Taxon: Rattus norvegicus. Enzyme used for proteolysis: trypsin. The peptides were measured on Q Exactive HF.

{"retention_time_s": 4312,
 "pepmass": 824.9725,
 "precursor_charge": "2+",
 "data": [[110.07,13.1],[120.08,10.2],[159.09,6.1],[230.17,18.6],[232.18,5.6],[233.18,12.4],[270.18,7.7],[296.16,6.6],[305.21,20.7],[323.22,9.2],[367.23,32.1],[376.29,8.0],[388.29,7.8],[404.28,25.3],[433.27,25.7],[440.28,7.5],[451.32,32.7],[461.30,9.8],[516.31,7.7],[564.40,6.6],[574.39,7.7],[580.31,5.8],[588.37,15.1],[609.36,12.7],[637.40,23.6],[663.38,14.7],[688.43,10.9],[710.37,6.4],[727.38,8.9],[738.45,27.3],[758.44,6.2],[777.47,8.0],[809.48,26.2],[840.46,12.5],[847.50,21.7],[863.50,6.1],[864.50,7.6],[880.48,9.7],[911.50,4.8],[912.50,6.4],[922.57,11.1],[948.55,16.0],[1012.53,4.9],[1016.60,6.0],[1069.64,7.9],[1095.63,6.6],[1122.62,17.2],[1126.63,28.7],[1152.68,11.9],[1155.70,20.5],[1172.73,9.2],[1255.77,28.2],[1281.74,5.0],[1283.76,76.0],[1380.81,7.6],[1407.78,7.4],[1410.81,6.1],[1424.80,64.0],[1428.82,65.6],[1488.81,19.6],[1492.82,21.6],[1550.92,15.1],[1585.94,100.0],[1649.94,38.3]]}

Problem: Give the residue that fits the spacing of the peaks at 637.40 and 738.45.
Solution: The observed gap, 101.05, agrees with the residue mass of threonine (T), 101.05.

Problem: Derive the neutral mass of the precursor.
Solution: Result 1647.930 Da; calc: (m/z − 1.00728) × 2.

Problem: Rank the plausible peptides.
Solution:
  (+304.21)-QM(+15.99)FLATWK(+304.21) [99%]

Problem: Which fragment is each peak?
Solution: 120.08 = immonium F, 159.09 = immonium W, 305.21 = cleaved tag, 433.27 = b_1, 451.32 = y_1, 516.31 = b_2-CH4SO, 580.31 = b_2, 637.40 = y_2, 663.38 = b_3-CH4SO, 727.38 = b_3, 738.45 = y_3, 809.48 = y_4, 840.46 = b_4, 847.50 = b_5-CH4SO, 911.50 = b_5, 922.57 = y_5, 948.55 = b_6-CH4SO, 1069.64 = y_6, 1152.68 = y_7-CH4SO

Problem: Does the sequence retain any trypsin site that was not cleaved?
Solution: There are none.

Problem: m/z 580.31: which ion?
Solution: The peak at m/z 580.31 is assigned to b_2, which represents the first 2 residues (QM), charge 1+.

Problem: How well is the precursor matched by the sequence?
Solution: The error is 0.0 ppm, given a calculated m/z of 824.9725.